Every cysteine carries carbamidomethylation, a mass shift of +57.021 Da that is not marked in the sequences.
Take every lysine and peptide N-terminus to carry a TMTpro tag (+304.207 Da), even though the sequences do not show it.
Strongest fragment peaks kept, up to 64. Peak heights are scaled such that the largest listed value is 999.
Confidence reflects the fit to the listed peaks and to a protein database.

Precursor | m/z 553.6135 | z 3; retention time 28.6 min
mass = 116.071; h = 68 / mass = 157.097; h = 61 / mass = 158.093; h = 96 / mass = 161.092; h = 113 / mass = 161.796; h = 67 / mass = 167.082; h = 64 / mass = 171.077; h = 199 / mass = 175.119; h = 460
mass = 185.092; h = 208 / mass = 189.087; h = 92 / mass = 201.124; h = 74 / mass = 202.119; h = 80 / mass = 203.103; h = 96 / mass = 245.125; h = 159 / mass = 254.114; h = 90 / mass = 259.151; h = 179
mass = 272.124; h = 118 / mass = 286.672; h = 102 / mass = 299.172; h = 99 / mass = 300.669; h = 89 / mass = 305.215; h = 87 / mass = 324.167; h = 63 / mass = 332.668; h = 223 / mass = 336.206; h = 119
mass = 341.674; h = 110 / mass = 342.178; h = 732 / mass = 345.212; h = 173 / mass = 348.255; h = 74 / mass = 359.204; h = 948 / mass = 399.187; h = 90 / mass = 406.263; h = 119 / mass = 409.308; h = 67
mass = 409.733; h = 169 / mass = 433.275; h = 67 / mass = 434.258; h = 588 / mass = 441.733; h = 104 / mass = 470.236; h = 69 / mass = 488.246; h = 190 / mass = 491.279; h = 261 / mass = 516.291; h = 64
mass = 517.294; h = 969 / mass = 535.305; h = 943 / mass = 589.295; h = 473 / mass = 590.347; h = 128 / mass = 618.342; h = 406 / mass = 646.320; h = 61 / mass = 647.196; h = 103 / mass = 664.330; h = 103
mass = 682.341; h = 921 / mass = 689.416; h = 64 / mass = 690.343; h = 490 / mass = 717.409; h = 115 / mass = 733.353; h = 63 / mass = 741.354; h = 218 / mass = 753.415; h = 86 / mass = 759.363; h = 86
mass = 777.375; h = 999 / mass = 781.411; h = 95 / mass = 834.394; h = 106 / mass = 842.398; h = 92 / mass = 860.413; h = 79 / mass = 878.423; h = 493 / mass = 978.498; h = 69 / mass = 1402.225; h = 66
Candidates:
- ETM[Oxidation]VTSTTEPSR, probability 99%
Chemical formula: C61[13C]7H116N16[15N]2O27S
Mass error: +2.0 ppm
Organism: Homo sapiens
Precursor neutral mass: 1657.819 Da
Order not fixed by the main ion series: P10-S11
Fragment ions: 157.097 PS-CO internal; 158.093 y1-NH3; 161.092 TS-CO internal; 167.082 PS-H2O internal; 171.077 TS-H2O internal; 175.119 y1; 185.092 PS internal; 189.087 TS internal; 201.124 VT internal; 203.103 TT internal; 245.125 y2-NH3; 305.215 intact tag; 342.178 y3-NH3; 359.204 y3; 406.263 a1; 434.258 b1; 470.236 y4-H2O; 488.246 y4; 517.294 b2-H2O; 535.305 b2; 589.295 y5; 618.342 b3-CH4SO; 664.330 b3-H2O; 682.341 b3; 690.343 y6; 717.409 b4-CH4SO; 753.415 a4; 759.363 y7-H2O; 777.375 y7; 781.411 b4; 860.413 y8-H2O; 878.423 y8

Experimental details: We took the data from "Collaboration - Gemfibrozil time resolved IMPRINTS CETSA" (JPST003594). The sample derives from Homo sapiens. Peptides were generated by digestion with trypsin. The mass spectrometer used was Q Exactive, with HCD as the fragmentation method.